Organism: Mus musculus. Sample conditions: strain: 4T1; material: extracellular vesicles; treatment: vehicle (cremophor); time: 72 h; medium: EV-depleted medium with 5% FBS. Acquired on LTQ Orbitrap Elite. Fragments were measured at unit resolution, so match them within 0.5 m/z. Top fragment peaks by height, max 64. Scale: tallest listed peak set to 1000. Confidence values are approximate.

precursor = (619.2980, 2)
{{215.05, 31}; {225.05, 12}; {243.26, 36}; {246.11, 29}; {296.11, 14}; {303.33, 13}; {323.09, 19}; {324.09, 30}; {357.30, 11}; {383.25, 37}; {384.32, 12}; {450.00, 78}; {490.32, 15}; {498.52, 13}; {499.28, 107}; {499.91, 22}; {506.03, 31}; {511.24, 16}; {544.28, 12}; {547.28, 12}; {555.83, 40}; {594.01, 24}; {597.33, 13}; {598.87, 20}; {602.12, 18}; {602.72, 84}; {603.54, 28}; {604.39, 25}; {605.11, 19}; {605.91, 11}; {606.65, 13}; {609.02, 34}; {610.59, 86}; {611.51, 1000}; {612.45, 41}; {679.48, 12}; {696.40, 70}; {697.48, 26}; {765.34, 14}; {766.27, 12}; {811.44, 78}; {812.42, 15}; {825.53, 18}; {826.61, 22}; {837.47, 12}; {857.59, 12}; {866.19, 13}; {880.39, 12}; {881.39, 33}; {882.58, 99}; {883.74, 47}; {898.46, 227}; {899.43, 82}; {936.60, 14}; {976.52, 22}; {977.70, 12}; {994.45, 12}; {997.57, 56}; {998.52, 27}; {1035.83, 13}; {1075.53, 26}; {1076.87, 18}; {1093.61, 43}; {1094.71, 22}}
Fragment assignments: none
Peptide call: unknown
Observed mass: 1236.581 Da